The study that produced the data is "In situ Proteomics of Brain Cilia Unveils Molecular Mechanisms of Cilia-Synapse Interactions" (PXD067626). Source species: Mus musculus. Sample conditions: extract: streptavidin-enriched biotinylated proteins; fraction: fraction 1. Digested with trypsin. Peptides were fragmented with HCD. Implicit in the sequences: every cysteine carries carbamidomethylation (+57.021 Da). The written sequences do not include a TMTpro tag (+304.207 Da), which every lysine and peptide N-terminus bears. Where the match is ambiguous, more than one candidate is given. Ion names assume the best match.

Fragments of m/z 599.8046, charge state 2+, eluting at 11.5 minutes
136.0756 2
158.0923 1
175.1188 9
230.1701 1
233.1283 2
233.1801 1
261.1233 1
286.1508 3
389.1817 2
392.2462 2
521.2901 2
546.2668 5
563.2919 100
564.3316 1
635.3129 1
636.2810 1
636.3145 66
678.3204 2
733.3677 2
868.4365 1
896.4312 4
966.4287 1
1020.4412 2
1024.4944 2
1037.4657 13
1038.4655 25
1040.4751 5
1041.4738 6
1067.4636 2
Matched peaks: 136.0756: Y immonium, 158.0923: y1-17, 175.1188: y1, 233.1283: int. PY-28, 261.1233: int. PY, 286.1508: y2-17, 389.1817: int. PYQ, 392.2462: b1, 521.2901: b2, 546.2668: y4-17, 563.2919: y4, 636.3145: b3, 678.3204: y5, 733.3677: b4, 868.4365: a5, 896.4312: b5, 1024.4944: b6
First choice: SEDPYQR, probability 0.99
Mods: only the fixed ones
Elemental formula: C45[13C]7H80N12[15N]2O18
Precursor error: -0.3 ppm
Share of listed intensity explained: 77%
Bond coverage: 6 of 6
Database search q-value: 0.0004
Organism: Mus musculus
Order not fixed by the main ion series: none